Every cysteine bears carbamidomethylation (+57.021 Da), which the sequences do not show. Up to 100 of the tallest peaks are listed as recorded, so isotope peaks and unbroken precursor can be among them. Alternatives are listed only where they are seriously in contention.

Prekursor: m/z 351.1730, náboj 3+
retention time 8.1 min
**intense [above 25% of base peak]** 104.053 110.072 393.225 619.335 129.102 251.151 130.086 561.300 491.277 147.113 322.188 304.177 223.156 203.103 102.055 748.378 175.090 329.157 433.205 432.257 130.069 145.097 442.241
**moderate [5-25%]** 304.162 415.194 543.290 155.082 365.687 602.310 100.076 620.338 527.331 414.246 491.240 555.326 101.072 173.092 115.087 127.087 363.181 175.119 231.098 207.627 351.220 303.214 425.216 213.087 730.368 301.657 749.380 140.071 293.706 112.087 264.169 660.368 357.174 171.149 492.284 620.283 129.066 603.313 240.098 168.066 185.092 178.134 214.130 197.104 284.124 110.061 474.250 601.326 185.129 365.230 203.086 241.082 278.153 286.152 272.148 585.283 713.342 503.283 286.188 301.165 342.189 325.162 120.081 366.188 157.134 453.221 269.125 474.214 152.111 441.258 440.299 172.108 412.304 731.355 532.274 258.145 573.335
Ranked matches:
- MATEQGRMK (99%)
Calculated monoisotopic mass: 1050.4950 Da | Share of listed intensity explained: 36% | Neutral mass: 1050.497 Da | Residues the ladder does not order: M1-A2, G6-R7
Fragment assignments:
M immonium: 104.053
y5: 619.335
y1-H2O: 129.102
y1-NH3: 130.086
y4: 491.277
y1: 147.113
E immonium: 102.055
y6: 748.378
a2: 175.090
y6-H2O^2+: 365.687
y5-NH3: 602.310
y5 M+1: 620.338
Q immonium: 101.072
y7^2+: 425.216
y6-H2O: 730.368
y5-NH3^2+: 301.657
y6 M+1: 749.380
R-NH3 immonium: 112.087
y4 M+1: 492.284
y5-NH3 M+1: 603.313
y4-NH3: 474.250
b2: 203.086
y2: 278.153
internal-QGR: 342.189
y6-H2O^2+ M+1: 366.188
y6-NH3: 731.355
Apparently also in the isolation window: HLAAVEERK, charge 3, m/z 351.53; its peaks: b2 251.151, y2 303.214, b3 322.188, b4 393.225, y3 432.257, y4 561.300, y5 660.368

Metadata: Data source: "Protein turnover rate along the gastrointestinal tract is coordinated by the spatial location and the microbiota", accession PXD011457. Origin (species): Mus musculus. The sample: fraction: SAX fraction pH 11. The digestion used trypsin. Which fragmentation method? HCD.